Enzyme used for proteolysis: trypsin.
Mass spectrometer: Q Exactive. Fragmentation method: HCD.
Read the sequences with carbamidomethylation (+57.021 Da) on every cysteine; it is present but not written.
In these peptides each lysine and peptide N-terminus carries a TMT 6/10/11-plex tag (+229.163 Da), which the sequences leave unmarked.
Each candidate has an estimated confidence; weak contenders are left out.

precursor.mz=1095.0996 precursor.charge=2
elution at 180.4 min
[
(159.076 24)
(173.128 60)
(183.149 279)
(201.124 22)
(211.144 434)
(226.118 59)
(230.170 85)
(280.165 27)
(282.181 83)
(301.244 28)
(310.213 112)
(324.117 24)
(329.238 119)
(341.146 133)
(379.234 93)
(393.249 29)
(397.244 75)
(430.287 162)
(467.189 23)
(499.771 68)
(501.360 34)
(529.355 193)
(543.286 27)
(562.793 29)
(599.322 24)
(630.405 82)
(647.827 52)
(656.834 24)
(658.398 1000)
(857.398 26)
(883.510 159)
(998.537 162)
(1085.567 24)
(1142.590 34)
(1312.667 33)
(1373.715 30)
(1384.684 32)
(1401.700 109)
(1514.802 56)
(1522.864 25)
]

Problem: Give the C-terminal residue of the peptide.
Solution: It is phenylalanine (F).

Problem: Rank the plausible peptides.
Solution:
- VTVEPQDSGTSALPLVSLF	firm, 99%

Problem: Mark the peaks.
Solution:
int. GT	159.076
int. TV-CO	173.128
int. LP-CO	183.149
int. TV	201.124
int. LP	211.144
int. PQ	226.118
whole tag	230.170
int. ALP	282.181
a1	301.244
int. PLV	310.213
b1	329.238
int. PQD	341.146
int. PLVS	397.244
b2	430.287
a3	501.360
b3	529.355
a4	630.405
b4	658.398
b6	883.510
b7	998.537
b8	1085.567
b9	1142.590
b11-H2O	1312.667
a12	1373.715
b12-NH3	1384.684
b12	1401.700
b13	1514.802

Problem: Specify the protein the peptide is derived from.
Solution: Mannosyl-oligosaccharide glucosidase (MOGS, Q13724), residues 188 to 206.

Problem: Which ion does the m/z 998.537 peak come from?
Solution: m/z: 998.537 | Ion: b7 | Description: the first 7 residues (VTVEPQD), charge 1+

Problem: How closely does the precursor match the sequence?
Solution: The m/z calculates to 1095.0988, so the error is +0.7 ppm.